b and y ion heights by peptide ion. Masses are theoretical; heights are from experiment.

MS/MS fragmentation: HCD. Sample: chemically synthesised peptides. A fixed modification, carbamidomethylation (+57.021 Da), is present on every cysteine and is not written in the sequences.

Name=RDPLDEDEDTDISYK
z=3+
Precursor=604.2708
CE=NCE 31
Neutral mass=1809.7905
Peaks
#1 147.113|14 y1
#2 185.098|1 b3++
#3 241.640|3 b4++
#4 272.135|29 b2
#5 299.153|2 b5++
#6 310.176|19 y2
#7 363.687|3 y6++
#8 369.188|26 b3
#9 397.208|49 y3
#10 482.272|61 b4
#11 510.292|25 y4
#12 593.747|2 b10++
#13 597.299|98 b5
#14 625.319|26 y5
#15 726.342|66 b6
#16 841.394|100 y7
#17 970.436|22 y8
#18 1085.463|18 y9
#19 1214.506|2 y10
#20 1301.513|6 b11
#21 1329.533|2 y11

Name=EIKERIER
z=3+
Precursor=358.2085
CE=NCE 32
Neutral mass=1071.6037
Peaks
#1 175.119|21 y1
#2 287.177|19 y4++
#3 304.162|8 y2
#4 351.698|51 y5++
#5 415.746|100 y6++
#6 417.246|13 y3
#7 449.753|2 b7++
#8 472.288|12 y7++
#9 500.271|2 b4
#10 656.373|5 b5

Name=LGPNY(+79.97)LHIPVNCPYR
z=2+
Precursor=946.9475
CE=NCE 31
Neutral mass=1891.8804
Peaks
#1 175.119|6 y1
#2 435.235|2 y3
#3 625.238|6 b5
#4 709.309|2 y5
#5 738.322|7 b6
#6 756.347|2 y11++
#7 861.895|17 y13++
#8 875.381|33 b7
#9 890.405|9 y14++
#10 905.430|100 y7
#11 988.465|31 b8
#12 1018.514|20 y8
#13 1155.573|24 y9
#14 1268.657|8 y10

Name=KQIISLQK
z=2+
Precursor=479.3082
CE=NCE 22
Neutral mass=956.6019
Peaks
#1 147.113|43 y1
#2 257.161|23 b2
#3 275.171|15 y2
#4 370.245|21 b3
#5 388.255|6 y3
#6 406.255|28 b7++
#7 415.261|13 y7++
#8 475.287|30 y4
#9 483.329|15 b4
#10 570.361|6 b5
#11 588.372|30 y5
#12 683.445|13 b6
#13 701.456|68 y6
#14 811.504|26 b7
#15 829.514|100 y7

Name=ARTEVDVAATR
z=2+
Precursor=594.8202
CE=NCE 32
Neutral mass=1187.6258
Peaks
#1 175.119|50 y1
#2 228.146|16 b2
#3 276.167|5 y2
#4 329.193|4 b3
#5 347.204|6 y3
#6 386.203|5 b7++
#7 418.241|14 y4
#8 421.722|10 b8++
#9 457.241|2 b9++
#10 458.236|16 b4
#11 507.764|2 b10++
#12 517.309|100 y5
#13 557.304|6 b5
#14 559.302|5 y10++
#15 632.336|28 y6
#16 672.331|94 b6
#17 731.405|29 y7
#18 771.400|16 b7
#19 842.437|28 b8
#20 860.447|17 y8
#21 913.474|20 b9
#22 961.495|46 y9
#23 1014.521|15 b10

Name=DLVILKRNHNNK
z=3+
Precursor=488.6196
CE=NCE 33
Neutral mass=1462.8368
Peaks
#1 147.113|48 y1
#2 229.118|48 b2
#3 261.156|24 y2
#4 328.187|10 b3
#5 375.199|7 y3
#6 455.752|14 y7++
#7 512.294|38 y8++
#8 545.330|7 b9++
#9 568.836|83 y9++
#10 618.370|100 y10++